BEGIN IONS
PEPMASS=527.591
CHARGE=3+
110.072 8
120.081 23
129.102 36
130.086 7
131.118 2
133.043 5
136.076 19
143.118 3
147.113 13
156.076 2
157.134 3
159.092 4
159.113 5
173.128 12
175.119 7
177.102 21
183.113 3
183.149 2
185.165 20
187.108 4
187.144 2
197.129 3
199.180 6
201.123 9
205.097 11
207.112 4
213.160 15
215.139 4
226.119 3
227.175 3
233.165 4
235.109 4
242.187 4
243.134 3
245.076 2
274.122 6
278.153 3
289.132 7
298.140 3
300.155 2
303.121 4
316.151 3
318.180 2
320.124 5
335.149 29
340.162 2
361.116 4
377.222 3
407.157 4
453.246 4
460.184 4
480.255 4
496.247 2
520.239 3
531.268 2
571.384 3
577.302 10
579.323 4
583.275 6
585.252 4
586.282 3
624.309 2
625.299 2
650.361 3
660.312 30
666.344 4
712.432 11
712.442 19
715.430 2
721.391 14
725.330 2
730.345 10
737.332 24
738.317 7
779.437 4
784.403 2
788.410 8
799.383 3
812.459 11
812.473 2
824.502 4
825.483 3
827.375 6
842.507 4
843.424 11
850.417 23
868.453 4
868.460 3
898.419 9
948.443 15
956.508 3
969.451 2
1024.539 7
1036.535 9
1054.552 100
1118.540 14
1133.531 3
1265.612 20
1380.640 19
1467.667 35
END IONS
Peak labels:
120.081: immonium F
133.043: immonium C(cam)
173.128: a2
175.119: y1
183.113: b2-H2O
201.123: b2
298.140: b3-H2O
316.151: b3
318.180: int. FGL
320.124: int. DFG
335.149: y2
407.157: int. SDFG
520.239: b5
531.268: y8++
624.309: y10-H2O++
660.312: y5
725.330: y12-H2O++
788.410: y6
948.443: y7
1118.540: y9
1265.612: y10
1380.640: y11
1467.667: y12
Peptide call: LSDFGLC[Carbamidomethyl]KPLDC[Carbamidomethyl]R
Assignment confidence: secure
Modifications: carbamidomethylation on C7 and carbamidomethylation on C12
Elemental formula: C67H109N19O21S2
Theoretical neutral mass: 1579.7487 Da
Share of listed intensity explained: 30%
Cleavages seen: 10 of 12
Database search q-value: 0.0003
Precursor neutral mass: 1579.751 Da

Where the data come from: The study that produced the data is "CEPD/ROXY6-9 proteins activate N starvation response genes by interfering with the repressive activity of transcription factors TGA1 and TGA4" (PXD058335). The sample is from Arabidopsis thaliana. Conditions of this sample: strain: Col-0; material: root; treatment: biotin 150 µM, 1 h; extract: streptavidin pull-down of biotinylated proteins. Digestion: trypsin. These spectra were measured on Q Exactive HF. The software merged each recognised isotope cluster into one peak at charge 1.